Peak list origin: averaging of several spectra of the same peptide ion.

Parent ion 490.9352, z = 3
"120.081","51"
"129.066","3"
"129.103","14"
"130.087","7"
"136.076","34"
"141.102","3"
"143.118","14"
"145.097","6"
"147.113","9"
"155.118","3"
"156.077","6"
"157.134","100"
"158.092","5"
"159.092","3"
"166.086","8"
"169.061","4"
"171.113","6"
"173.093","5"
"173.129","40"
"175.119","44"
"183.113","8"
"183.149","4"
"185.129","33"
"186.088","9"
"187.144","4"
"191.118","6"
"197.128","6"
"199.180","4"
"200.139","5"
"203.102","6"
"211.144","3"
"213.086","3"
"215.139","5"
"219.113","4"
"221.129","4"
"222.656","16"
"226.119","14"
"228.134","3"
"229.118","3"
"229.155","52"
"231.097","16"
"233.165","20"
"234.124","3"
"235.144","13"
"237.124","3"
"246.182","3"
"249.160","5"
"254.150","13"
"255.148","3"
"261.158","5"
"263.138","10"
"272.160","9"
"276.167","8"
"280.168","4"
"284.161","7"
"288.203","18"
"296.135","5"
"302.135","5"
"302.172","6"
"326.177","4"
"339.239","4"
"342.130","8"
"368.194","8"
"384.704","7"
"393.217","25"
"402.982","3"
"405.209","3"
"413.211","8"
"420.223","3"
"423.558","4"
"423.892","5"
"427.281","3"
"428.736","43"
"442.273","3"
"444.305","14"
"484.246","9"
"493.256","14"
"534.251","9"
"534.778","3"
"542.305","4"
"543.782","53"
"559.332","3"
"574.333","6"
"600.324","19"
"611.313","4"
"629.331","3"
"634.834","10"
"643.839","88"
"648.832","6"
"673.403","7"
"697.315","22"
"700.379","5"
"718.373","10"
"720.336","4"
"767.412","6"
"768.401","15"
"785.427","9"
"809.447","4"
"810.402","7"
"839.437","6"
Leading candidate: ALSLTEAPEDLRR
Conf.: almost certain
PTMs: none; Molecular formula: C62H107N19O22; Calculated mass: 1469.7838 Da; Matched intensity: 53%; Cleavages seen: 10 of 12
Peak identities: a2 = 157.134, y1-NH3 = 158.092, y1 = 175.119, b2 = 185.129, int LT-CO = 187.144, int LT-H2O = 197.128, int TE-CO = 203.102, int TE-H2O = 213.086, int LT = 215.139, y3++ = 222.656, int DL = 229.118, int TE = 231.097, b3-H2O = 254.150, b3-H2O 13C = 255.148, b3 = 272.160, y4++ = 280.168, int SLT-H2O = 284.161, int TEA = 302.135, int SLT = 302.172, int PED = 342.130, y6-NH3++ = 384.704, y6++ = 393.217, y7-NH3++ = 420.223, y3-NH3 = 427.281, y7++ = 428.736, y3 = 444.305, y8++ = 493.256, y9-H2O++ = 534.778, y4-NH3 = 542.305, y9++ = 543.782, y4 = 559.332, y10++ = 600.324, int PEDLR = 611.313, y11-H2O++ = 634.834, y11++ = 643.839, y12++ = 700.379, y6-H2O = 767.412, y6-NH3 = 768.401, y6 = 785.427, y7-NH3 = 839.437

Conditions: Sample origin: Escherichia coli. Ion dissociation was performed by HCD.